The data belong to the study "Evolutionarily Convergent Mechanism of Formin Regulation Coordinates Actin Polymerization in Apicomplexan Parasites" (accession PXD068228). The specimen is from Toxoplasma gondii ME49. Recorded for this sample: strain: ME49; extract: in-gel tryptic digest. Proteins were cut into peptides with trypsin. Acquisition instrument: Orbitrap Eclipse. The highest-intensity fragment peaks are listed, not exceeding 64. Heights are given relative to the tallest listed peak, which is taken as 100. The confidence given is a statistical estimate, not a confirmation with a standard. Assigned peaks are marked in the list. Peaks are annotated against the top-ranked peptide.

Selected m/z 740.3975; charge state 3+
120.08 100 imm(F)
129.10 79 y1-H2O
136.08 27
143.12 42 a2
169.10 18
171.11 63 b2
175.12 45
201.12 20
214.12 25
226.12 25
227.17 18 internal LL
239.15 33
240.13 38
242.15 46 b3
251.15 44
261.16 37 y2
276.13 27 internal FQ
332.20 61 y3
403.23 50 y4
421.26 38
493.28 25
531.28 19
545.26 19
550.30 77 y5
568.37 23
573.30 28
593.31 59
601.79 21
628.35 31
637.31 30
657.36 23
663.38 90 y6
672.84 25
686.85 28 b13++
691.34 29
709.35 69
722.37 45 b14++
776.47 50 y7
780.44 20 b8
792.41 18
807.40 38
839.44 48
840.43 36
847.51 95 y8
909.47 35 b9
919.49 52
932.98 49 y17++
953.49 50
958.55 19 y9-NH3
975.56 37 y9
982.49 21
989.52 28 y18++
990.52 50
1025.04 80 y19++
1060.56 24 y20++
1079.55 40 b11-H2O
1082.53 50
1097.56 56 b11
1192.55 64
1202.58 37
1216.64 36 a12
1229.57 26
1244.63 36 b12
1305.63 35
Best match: VAALGRPDETSFQALLFAANK
Estimated confidence: secure
Modifications: none
Chemical formula: C100H159N27O30
Calculated monoisotopic mass: 2218.1746 Da
Precursor mass error: -1.8 ppm
Explained intensity: 52%
Bond coverage: 15 of 20
Protein match: Transmembrane protein (TGME49_285830, S8FBN3)
Location: 2368-2388
Taxon: Toxoplasma gondii
Neutral mass: 2218.171 Da
Residues whose order the peaks leave open: G5-D8, T10-S11, N20-K21